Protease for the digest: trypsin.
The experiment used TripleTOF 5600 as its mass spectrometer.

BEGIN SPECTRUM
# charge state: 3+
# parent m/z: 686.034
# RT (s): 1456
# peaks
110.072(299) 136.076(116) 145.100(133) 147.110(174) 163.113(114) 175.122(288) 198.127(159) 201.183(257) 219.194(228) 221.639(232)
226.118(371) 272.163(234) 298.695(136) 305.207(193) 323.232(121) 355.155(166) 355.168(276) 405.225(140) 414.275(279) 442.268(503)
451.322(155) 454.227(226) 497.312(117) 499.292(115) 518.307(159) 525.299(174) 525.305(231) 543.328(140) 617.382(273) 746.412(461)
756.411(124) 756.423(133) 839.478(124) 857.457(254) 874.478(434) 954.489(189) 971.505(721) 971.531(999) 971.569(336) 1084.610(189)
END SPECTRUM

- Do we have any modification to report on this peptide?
  Yes, this peptide carries an iTRAQ 8-plex tag on the N-terminus.

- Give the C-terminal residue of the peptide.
  R, that is, arginine.

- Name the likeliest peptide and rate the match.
  1) [+304.2054]-HTVNTDLPQEVLMVR, 0.99

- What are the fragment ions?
  - imm H, 110.072
- y1, 175.122
- b1^2, 221.639
- internal PQ, 226.118
- b2^2, 272.163
- y3, 405.225
- a1, 414.275
- b1, 442.268
- internal DLPQ, 454.227
- y4, 518.307
- b2-H2O, 525.305
- b2, 543.328
- y5, 617.382
- y6, 746.412
- b4, 756.423
- b5-H2O, 839.478
- y7-NH3, 857.457
- y7, 874.478
- b6-H2O, 954.489
- y8, 971.531
- y9, 1084.610

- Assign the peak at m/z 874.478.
  Peak at m/z 874.478, assigned y7: the last 7 residues (QEVLMVR), charge 1+.

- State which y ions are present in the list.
  y1, y3, y4, y5, y6, y7, y8 and y9.

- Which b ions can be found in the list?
  b1, b2 and b4.

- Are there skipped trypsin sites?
  No site was missed.